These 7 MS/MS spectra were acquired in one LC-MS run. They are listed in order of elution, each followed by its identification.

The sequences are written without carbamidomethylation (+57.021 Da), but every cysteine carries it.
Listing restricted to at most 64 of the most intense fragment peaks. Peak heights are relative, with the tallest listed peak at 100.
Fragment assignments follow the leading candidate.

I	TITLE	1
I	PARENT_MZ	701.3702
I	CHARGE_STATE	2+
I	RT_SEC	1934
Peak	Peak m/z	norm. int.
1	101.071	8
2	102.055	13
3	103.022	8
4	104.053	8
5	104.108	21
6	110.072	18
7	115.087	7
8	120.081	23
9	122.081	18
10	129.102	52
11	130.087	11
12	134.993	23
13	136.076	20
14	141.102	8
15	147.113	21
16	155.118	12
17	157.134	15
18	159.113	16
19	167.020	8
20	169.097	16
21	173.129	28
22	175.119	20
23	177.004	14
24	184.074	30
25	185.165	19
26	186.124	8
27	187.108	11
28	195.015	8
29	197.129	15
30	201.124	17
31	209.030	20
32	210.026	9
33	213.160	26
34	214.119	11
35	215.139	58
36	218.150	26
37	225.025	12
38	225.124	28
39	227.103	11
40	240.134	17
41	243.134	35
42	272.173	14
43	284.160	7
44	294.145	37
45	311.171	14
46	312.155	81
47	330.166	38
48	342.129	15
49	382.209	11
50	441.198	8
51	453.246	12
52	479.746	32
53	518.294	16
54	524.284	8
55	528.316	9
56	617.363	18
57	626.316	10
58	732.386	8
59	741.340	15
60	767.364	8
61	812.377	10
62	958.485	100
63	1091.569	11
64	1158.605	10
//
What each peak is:
147.11	y1 +K
218.15	y2 +A
518.29	y5 +GKD
617.36	y6 +V
732.39	y7 +D
958.49	y9 +PE
479.75	y9^2
1158.61	y11 +SI
243.13	b2 +EL
330.17	b3 +S
129.10	y1-18
130.09	y1-17
201.12	y2-17
225.12	b2-18
312.16	b3-18
102.06	a1
215.14	a2
186.12	int GK
227.10	int PE
342.13	int PED
441.20	int PEDV
626.32	int PEDVGK
Possible sequences:
1. ELSIPEDVGKDAK selected as M+1 99%
Calculated mass: 1399.7195 Da

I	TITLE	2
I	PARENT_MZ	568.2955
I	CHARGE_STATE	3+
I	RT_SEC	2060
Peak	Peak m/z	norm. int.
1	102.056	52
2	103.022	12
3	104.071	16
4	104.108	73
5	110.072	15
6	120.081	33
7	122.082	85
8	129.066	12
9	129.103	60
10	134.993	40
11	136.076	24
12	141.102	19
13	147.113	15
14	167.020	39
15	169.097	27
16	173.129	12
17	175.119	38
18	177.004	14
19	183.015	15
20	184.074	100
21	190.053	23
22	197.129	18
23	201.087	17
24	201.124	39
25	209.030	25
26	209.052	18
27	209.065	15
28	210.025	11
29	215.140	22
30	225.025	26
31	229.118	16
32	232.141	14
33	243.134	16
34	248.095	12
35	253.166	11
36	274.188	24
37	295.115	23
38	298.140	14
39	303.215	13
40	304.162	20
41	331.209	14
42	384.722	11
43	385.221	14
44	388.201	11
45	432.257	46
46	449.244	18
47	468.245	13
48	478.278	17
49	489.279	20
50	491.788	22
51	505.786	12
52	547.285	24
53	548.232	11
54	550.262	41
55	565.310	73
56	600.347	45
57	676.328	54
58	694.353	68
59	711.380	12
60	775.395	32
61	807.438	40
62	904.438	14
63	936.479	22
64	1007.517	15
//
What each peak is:
147.11	y1 +K
303.22	y2 +R
432.26	y3 +E
547.29	y4 +D
676.33	y5 +E
775.40	y6 +V
388.20	y6^2
904.44	y7 +E
129.10	y1-18
468.25	b4-17
102.06	imm. E
Possible sequences:
1. QLKDLEAEVEDERK selected as M+1 90%
Calculated mass: 1700.8581 Da

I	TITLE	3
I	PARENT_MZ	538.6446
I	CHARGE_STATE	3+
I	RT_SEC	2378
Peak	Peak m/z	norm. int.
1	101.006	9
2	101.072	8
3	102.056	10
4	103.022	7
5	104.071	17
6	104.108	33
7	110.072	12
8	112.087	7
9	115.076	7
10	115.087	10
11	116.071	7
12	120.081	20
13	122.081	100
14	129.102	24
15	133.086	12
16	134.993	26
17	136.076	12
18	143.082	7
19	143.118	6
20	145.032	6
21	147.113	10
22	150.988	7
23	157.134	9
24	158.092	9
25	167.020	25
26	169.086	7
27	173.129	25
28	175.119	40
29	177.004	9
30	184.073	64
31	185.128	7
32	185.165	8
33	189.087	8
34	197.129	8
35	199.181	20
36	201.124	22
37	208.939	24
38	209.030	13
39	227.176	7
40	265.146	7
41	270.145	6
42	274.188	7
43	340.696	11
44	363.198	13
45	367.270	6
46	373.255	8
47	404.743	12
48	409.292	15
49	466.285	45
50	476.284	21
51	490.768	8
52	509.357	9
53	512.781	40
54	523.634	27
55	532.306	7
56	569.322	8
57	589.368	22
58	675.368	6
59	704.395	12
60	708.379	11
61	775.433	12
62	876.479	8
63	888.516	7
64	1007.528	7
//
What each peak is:
175.12	y1 +R
363.20	y3 +ST
476.28	y4 +I
589.37	y5 +I
704.40	y6 +D
775.43	y7 +A
888.52	y8 +L
466.29	y12^3
265.15	b4^2
512.78	b9^2
569.32	b10^2 +I
158.09	y1-17
708.38	b6-17
1007.53	b9-17
189.09	a2
532.31	precursor-18^3
112.09	imm. R-17
Possible sequences:
1. TDRRPVLADIISTR selected as M+1 99%
Calculated mass: 1611.9057 Da

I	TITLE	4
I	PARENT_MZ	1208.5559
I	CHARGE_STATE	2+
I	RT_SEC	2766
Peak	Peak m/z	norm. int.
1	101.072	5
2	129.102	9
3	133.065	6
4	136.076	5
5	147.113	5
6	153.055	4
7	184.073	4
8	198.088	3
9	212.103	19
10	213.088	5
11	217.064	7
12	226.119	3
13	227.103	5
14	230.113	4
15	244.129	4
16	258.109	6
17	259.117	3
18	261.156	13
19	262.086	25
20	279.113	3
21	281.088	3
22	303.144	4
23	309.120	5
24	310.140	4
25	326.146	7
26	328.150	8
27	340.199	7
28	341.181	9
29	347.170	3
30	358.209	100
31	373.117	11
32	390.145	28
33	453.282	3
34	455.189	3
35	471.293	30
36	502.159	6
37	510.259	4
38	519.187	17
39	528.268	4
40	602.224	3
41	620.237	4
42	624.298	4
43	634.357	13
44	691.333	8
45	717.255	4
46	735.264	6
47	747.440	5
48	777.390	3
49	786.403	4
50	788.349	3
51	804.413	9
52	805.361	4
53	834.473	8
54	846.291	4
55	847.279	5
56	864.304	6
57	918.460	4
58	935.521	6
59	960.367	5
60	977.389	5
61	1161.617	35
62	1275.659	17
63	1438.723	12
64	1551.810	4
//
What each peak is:
147.11	y1 +K
261.16	y2 +N
358.21	y3 +P
471.29	y4 +L
634.36	y5 +Y
747.44	y6 +L
834.47	y7 +S
935.52	y8 +T
1161.62	y10 +PE
1275.66	y11 +N
1438.72	y12 +Y
1551.81	y13 +L
262.09	b2 +M[+15.9949]N
390.15	b3 +Q
519.19	b4 +E
620.24	b5 +T
735.26	b6 +D
864.30	b7 +E
977.39	b8 +L
129.10	y1-18
244.13	y2-17
340.20	y3-18
341.18	y3-17
453.28	y4-18
198.09	b2-64
326.15	b3-64
373.12	b3-17
455.19	b4-64
502.16	b4-17
602.22	b5-18
717.26	b6-18
846.29	b7-18
847.28	b7-17
960.37	b8-17
212.10	int NP
227.10	int PE
230.11	int QE-28
258.11	int QE
310.14	int PET-18
328.15	int PET
528.27	int PETSL
691.33	int PETSLY
101.07	imm. Q
136.08	imm. Y
Possible sequences:
1. M[+15.9949]NQETDELYNPETSLYLPNK selected as M+1 99%
Calculated mass: 2414.0948 Da

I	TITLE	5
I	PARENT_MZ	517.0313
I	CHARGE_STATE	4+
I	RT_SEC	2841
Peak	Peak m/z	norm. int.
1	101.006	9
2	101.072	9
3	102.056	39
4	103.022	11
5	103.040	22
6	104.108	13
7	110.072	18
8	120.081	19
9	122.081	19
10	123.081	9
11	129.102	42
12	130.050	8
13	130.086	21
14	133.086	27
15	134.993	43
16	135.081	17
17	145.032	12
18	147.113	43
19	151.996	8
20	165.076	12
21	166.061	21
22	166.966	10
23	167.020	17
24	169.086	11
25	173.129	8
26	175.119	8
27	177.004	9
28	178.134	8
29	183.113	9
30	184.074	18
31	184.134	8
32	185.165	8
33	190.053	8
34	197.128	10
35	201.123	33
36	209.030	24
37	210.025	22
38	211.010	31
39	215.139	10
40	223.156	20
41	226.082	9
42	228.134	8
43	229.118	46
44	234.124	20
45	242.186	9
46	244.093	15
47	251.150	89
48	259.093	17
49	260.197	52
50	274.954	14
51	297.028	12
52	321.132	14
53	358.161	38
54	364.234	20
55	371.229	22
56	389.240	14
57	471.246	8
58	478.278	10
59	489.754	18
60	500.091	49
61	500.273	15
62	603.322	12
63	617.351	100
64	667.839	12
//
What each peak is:
147.11	y1 +K
260.20	y2 +L
389.24	y3 +E
617.35	y5 +VE
251.15	b2 +LH
364.23	b3 +L
478.28	b4 +N
489.75	b8^2
603.32	b10^2 +LN
667.84	b11^2 +E
129.10	y1-18
130.09	y1-17
242.19	y2-18
371.23	y3-18
500.27	y4-18
223.16	a2
358.16	int VEE
471.25	int EIVE
101.07	imm. Q
102.06	imm. E
110.07	imm. H
Possible sequences:
1. LHLNKEQDLNEIVEELK selected as M+1 99%
Calculated mass: 2063.0899 Da

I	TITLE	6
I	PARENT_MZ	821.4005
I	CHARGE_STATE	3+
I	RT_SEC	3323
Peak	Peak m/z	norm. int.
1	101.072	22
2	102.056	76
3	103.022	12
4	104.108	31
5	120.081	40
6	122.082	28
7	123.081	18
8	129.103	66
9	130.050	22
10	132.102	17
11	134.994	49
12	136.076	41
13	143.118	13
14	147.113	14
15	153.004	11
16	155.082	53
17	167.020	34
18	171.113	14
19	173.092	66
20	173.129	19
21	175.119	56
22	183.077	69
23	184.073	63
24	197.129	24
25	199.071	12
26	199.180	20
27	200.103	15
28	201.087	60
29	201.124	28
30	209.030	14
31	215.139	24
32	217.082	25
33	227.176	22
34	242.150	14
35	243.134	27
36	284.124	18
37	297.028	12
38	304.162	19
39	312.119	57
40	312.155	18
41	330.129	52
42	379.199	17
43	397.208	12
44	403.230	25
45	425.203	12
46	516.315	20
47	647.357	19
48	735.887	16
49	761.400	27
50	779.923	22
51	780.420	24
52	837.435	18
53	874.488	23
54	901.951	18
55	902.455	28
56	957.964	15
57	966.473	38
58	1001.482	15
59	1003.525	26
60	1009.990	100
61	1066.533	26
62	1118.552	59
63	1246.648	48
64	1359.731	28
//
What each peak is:
175.12	y1 +R
304.16	y2 +E
403.23	y3 +V
516.32	y4 +L
647.36	y5 +M
761.40	y6 +N
874.49	y7 +L
1003.53	y8 +E
1118.55	y9 +D
1246.65	y10 +K
1359.73	y11 +L
779.92	y13^2 +AQ
837.44	y14^2 +D
901.95	y15^2 +E
966.47	y16^2 +E
1009.99	y17^2 +S
1066.53	y18^2 +L
201.09	b2 +EA
330.13	b3 +E
735.89	y12-17^2
957.96	y16-17^2
1001.48	y17-17^2
183.08	b2-18
312.12	b3-18
425.20	b4-18
102.06	a1
173.09	a2
173.13	int LS-28
199.07	int SE-18
200.10	int AQ
201.12	int LS
215.14	int EL-28
217.08	int SE
242.15	int QL
243.13	int EL
101.07	imm. Q
780.42	y13^2+i
902.46	y15^2+i
Possible sequences:
1. EAELSEEDAQLKDELNMLVER selected as M+1 99%
Calculated mass: 2460.1690 Da

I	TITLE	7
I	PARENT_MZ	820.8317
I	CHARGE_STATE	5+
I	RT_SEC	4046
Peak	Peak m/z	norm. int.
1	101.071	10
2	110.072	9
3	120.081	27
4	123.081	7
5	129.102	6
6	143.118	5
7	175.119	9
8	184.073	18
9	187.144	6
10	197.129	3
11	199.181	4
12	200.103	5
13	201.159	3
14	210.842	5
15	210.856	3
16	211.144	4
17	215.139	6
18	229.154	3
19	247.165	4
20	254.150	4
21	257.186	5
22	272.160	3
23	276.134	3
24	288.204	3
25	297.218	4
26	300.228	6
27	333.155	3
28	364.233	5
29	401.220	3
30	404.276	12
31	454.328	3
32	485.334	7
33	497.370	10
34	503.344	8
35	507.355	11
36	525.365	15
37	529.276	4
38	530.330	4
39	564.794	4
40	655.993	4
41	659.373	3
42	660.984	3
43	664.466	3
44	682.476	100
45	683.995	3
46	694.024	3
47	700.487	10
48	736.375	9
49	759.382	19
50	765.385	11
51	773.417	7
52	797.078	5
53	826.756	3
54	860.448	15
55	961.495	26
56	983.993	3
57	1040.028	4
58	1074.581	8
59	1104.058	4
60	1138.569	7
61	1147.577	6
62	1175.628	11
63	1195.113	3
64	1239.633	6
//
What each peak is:
175.12	y1 +R
288.20	y2 +L
530.33	y4 +EL
659.37	y5 +E
773.42	y6 +N
860.45	y7 +S
961.50	y8 +T
1074.58	y9 +L
1175.63	y10 +T
364.23	b3 +LLH
529.28	b10^2
564.79	b11^2 +A
655.99	b18^3
1040.03	b19^2 +L
1104.06	b20^2 +Q
736.38	b20^3
1147.58	b21^2 +S
765.39	b21^3
1239.63	b23^2 +LA
826.76	b23^3
1138.57	b21-18^2
1195.11	b22-18^2
199.18	a2
254.15	int SLA-18
272.16	int SLA
333.16	int QFG
101.07	imm. Q
110.07	imm. H
120.08	imm. F
Possible sequences:
1. LLHEAGGLHEALDETLHELQSLAQFGITLTSNEELLR selected as M+2 90%
Calculated mass: 4097.1069 Da

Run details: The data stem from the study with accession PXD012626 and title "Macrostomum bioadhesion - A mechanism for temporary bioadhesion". This one is from Macrostomum lignano. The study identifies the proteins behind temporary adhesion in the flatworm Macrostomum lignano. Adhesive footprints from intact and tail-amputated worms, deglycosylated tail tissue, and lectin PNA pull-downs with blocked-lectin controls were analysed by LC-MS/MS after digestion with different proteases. Sample details: strain: DV1. The protein sample was treated with trypsin for digestion. These are HCD spectra acquired on Q Exactive.